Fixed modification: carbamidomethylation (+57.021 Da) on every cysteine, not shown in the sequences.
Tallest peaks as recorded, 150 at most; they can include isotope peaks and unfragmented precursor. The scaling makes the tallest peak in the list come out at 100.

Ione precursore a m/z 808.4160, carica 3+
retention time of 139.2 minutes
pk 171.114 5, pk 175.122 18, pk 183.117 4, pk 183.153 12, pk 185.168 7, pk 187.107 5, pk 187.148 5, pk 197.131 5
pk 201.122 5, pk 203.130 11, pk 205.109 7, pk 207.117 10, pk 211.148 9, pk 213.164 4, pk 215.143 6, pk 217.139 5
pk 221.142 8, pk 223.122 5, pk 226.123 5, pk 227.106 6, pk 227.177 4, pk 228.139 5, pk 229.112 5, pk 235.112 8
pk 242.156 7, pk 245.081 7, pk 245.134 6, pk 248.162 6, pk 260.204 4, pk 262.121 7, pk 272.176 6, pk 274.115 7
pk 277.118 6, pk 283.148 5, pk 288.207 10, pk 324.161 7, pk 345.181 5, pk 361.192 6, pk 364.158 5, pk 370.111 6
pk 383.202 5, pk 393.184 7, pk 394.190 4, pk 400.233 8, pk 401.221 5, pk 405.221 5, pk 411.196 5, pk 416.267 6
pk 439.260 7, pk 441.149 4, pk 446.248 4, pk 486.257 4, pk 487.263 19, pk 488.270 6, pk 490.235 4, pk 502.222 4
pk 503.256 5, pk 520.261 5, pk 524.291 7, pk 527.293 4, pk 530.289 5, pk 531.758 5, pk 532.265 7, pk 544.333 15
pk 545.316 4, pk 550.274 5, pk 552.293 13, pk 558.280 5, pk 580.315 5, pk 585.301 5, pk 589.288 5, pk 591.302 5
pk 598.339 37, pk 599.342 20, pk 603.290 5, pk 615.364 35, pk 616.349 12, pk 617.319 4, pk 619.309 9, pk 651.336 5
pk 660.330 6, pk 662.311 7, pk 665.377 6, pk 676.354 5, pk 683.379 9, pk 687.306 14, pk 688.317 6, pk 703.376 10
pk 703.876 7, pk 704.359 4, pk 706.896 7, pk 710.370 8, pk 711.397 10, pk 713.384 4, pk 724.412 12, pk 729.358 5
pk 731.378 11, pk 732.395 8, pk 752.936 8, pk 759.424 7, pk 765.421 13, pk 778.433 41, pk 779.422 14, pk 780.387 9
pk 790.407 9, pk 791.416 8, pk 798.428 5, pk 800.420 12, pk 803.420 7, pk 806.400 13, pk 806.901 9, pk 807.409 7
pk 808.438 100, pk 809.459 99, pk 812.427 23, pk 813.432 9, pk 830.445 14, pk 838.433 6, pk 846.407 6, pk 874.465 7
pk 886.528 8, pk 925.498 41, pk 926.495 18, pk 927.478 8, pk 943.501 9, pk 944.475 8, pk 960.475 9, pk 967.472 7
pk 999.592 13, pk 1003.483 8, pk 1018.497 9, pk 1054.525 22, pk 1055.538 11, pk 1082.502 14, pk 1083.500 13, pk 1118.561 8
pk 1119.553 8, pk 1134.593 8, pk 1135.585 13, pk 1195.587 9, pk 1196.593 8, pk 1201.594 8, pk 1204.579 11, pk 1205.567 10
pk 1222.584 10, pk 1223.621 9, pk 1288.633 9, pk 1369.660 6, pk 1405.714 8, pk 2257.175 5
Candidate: EPVPFIEPPESFEFYAQQLR, probability 0.99
Modified residues: none; Molecular formula: C115H163N25O33; Calculated mass: 2422.1845 Da; Error: +17.2 ppm; Intensity explained: 32%; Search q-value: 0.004; Protein's organism: Homo sapiens; Observed mass: 2422.226 Da; Termini: one end was not made by the enzyme
Assignments: [(778.43, "y6"), (925.50, "y7"), (598.34, "y5-NH3"), (615.36, "y5"), (812.43, "b7"), (1054.53, "y8"), (599.34, "y5-NH3 isotope"), (487.26, "PFIE internal"), (175.12, "y1"), (926.50, "y7 isotope"), (544.33, "y4"), (687.31, "PPESFE internal"), (806.40, "y13^2"), (552.29, "b5-H2O"), (1135.59, "b10"), (1204.58, "b11-H2O"), (288.21, "y2"), (1222.58, "b11"), (1288.63, "y10"), (683.38, "b6"), (813.43, "b7 isotope"), (806.90, "y13^2 isotope"), (1201.59, "y9"), (927.48, "y15^2"), (807.41, "y13^2 2nd isotope"), (324.16, "EPP internal"), (227.11, "b2"), (416.27, "y3"), (1369.66, "b12"), (488.27, "PFIE internal isotope"), (665.38, "b6-H2O"), (405.22, "b4-H2O"), (527.29, "y4-NH3")]

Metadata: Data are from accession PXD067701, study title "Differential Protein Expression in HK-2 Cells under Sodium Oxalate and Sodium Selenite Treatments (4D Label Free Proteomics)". The sample comes from Homo sapiens. The digesting enzyme was trypsin. For these measurements the instrument was Q Exactive and fragmentation was done by HCD.